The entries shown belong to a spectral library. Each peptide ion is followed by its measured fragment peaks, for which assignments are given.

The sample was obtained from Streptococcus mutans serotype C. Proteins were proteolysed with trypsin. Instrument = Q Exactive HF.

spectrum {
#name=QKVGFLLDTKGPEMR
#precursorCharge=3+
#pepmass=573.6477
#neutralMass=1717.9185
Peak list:
120.081;0.175 <b2-H2O++>
129.102;1.000
129.112;0.061 <imm R>
136.076;0.050
157.134;0.086
175.119;0.090 <y1>
177.101;0.043
185.128;0.064
212.140;0.043
216.422;0.297
216.449;0.147
222.124;0.077
239.151;0.205 <b2-H2O>
240.133;0.273 <b2-NH3>
303.673;0.278
304.164;0.061 <internal VGF>
306.159;0.258 <y2>
318.184;0.052 <internal GFL>
321.193;0.056
350.686;0.049
409.712;0.065 <y7++>
532.255;0.200 <y4>
589.276;0.784 <y5>
604.340;0.057
655.392;0.060 <b6-H2O>
660.757;0.050
682.360;0.072 <y12++>
717.401;0.066
718.374;0.057
731.890;0.064 <y13++>
818.414;0.159 <y7>
880.480;0.165
883.489;0.049
933.447;0.340 <y8>
951.526;0.190
1046.518;0.162
1047.535;0.077
1064.600;0.069
}
ID confidence: 0.99

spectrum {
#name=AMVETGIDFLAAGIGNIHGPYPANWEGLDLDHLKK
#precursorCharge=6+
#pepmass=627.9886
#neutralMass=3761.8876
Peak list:
263.103;0.125 <internal DF>
273.135;0.181 <internal NW-CO>
275.207;0.201 <y2>
283.140;0.312 <internal PAN>
285.192;0.149
286.138;0.149 <internal GID>
301.129;0.108 <internal NW>
302.153;0.174 <b3>
316.130;0.090 <internal WE>
366.177;0.090 <internal LDH>
387.186;0.202 <internal VETG>
388.290;0.120 <y3>
422.215;0.142 <internal GNIH>
431.195;0.127 <b4>
479.242;0.116
498.220;0.128
516.234;0.133
519.799;0.469 <y9++>
525.349;0.348 <y4>
575.316;0.164 <y10-H2O++>
584.320;0.166 <y10++>
589.258;0.133 <b6>
592.315;0.121
594.289;0.107
615.296;0.119
640.380;0.191 <y5>
651.307;0.098
677.361;0.152 <y11++>
702.349;0.181 <b7>
711.354;0.153
734.382;0.188 <y12++>
739.350;0.336
753.466;0.319 <y6>
762.365;0.150
764.392;0.177
786.390;0.103
810.413;0.099
817.375;0.480 <b8>
818.401;0.288
818.924;0.120
849.100;0.092
852.428;0.114
868.488;0.496 <y7>
881.461;0.102
892.487;0.140
893.439;0.130
907.433;0.163
909.455;0.355
946.444;0.121 <b9-H2O>
964.446;0.466 <b9>
980.492;0.233
981.507;0.166
1020.559;0.099
1021.490;0.336
1038.591;1.000 <y9>
1051.532;0.141
1052.520;0.122
1077.528;0.250 <b10>
1148.568;0.108 <b11>
1149.611;0.184 <y10-H2O>
1167.637;0.431 <y10>
1191.579;0.229
1353.714;0.168 <y11>
1354.696;0.094
}
ID confidence: 0.99

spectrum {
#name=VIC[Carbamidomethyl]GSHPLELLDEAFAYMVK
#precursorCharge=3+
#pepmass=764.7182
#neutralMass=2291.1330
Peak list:
183.150;0.073
185.165;1.000 <a2>
197.128;0.170
213.160;0.203 <b2>
215.139;0.072
235.108;0.066 <internal AY>
244.166;0.217
245.076;0.082 <internal DE>
246.181;0.198 <y2>
295.114;0.070 <internal YM>
377.224;0.236 <y3>
414.160;0.060
424.137;0.058
442.151;0.248 <internal C[Carbamidomethyl]GSH>
540.286;0.222 <y4>
611.325;0.265 <y5>
626.297;0.087
654.302;0.081 <b6>
758.386;0.383 <y6>
781.330;0.227
829.430;0.218 <y7>
894.417;0.247
958.472;0.215 <y8>
993.488;0.407 <b9>
994.479;0.117
1007.499;0.112
1040.492;0.093 <y18++>
1073.503;0.409 <y9>
1106.569;0.345 <b10>
1122.511;0.123
1186.576;0.081 <y10>
1334.671;0.085 <b12>
1638.814;0.276
}
ID confidence: 0.99

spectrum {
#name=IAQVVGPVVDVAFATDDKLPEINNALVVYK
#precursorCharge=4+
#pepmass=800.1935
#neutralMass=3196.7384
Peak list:
219.113;0.088 <internal AF>
226.155;0.078
227.104;0.092 <internal PE>
228.135;0.104 <internal QV>
244.130;0.113 <internal DK>
254.148;0.153 <internal VGP>
286.140;0.087 <internal DVA>
299.172;0.200 <internal AQV>
303.672;0.221
310.176;0.397 <y2>
313.187;0.592 <b3>
325.224;0.114
353.218;0.128 <internal VVGP>
384.262;0.092 <a4>
398.240;0.185 <internal AQVV>
409.243;0.206 <y3>
411.222;0.141 <internal PVVD>
412.257;0.349 <b4>
454.233;0.085
460.205;0.082 <internal TDDK>
468.245;0.326
483.329;0.082 <a5>
508.313;0.189 <y4>
511.324;0.359 <b5>
531.241;0.088
539.315;0.086 <y14+++>
567.314;0.196
568.347;0.161 <b6>
573.285;0.201
621.399;0.168 <y5>
626.318;0.096
630.352;0.118 <y11++>
644.325;0.199
666.385;0.109
692.432;0.122 <y6>
752.394;0.093
764.474;0.144 <b8>
773.384;0.087
791.396;0.196
791.936;0.086
792.409;0.108
794.441;0.091
806.473;0.113 <y7>
808.457;0.084 <y14++>
834.434;0.087
862.430;0.101
866.464;0.112
916.490;0.081 <y16++>
920.525;0.243 <y8>
921.513;0.114
949.518;0.139
950.536;0.133
951.517;0.118
952.015;0.172 <y17++>
978.570;0.279 <b10>
1025.543;0.105 <y18++>
1033.602;0.112 <y9>
1061.060;0.090 <y19++>
1061.546;0.107
1218.672;0.090
1242.661;0.101 <y11-NH3>
1259.698;1.000 <y11>
1372.798;0.154 <y12>
1373.766;0.155
}
ID confidence: 0.99

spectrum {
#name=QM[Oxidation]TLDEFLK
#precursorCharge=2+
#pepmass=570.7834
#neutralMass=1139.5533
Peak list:
84.045;0.279 <imm E-H2O>
84.081;0.330 <imm K-NH3>
86.097;1.000 <imm L/I>
88.461;0.054
101.071;0.080 <a1>
102.055;0.066 <imm E>
104.053;0.328 <imm M>
120.081;0.278 <imm F>
129.102;0.390 <y1-H2O>
130.087;0.206 <y1-NH3>
136.076;0.504
147.113;0.383 <y1>
149.074;0.064
159.092;0.089
167.081;0.203
183.148;0.057
185.164;0.094
191.083;0.060
195.077;0.093
211.145;0.068
216.993;0.367
259.074;0.117 <b2-NH3>
260.107;0.375
341.182;0.091
360.122;0.071 <b3-NH3>
373.188;0.108
407.260;0.070 <y3>
421.221;0.063
487.288;0.400
543.286;0.255
561.781;0.068 <precursor-H2O++>
651.337;0.195 <y5>
697.420;0.260
865.464;0.106 <y7>
881.536;0.082
}
ID confidence: 0.99